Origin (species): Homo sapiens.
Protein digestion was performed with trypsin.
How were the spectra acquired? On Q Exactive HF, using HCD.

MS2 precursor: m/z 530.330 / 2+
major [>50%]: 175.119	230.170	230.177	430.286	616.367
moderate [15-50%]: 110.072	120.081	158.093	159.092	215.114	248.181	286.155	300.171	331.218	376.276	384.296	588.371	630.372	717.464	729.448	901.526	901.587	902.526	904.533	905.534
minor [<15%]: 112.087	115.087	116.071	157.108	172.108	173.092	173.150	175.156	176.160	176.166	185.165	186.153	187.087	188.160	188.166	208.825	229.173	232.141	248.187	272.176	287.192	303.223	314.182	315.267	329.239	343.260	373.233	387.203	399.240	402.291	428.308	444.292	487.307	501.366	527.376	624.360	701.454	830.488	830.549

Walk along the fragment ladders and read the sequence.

Precursor at m/z 530.330 and 2+, hence neutral mass 1058.645 Da.

Beginning at water plus a proton (19.018), read the y ions from the C-terminus:
y1 175.119: +156.101 = R
y2 232.141: +57.022 = G
y4 444.292: +212.151 = possibly L/I + V
y5 630.372: +186.080 = W
Remainder from the last y ion to MH+: 429.28 = possibly L/I + S, or T + V, after taking off the terminal +229.16

The b ladder begins at 1.007 (a proton) and is read from the N-terminus:
b1 331.218: +330.211 = T with the terminal +229.16
b2 430.286: +99.068 = V
b3 616.367: +186.081 = W
b4 729.448: +113.081 = L/I
Going from the last b ion to the whole peptide (MH+ minus water): 312.19 = a gap consistent with R + R

Given the precursor mass, the b ion at 729.448 and the y ion at 232.141 break bonds that are 99.07 apart: V

Record: peptide [+229.1629]-TVWLVGR, matched; mass 1058.644 Da, calculated. The mass differences alone cannot distinguish L from I.

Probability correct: 99%
Assigned peaks: 175.12 -> y1, 232.14 -> y2, 444.29 -> y4, 630.37 -> y5, 331.22 -> b1, 430.29 -> b2, 616.37 -> b3, 729.45 -> b4, 157.11 -> y1-H2O, 158.09 -> y1-NH3, 215.11 -> y2-NH3, 314.18 -> y3-NH3, 303.22 -> a1, 402.29 -> a2, 588.37 -> a3, 701.45 -> a4, 399.24 -> int VWL, 112.09 -> imm(R-NH3), 159.09 -> imm(W), 230.17 -> whole tag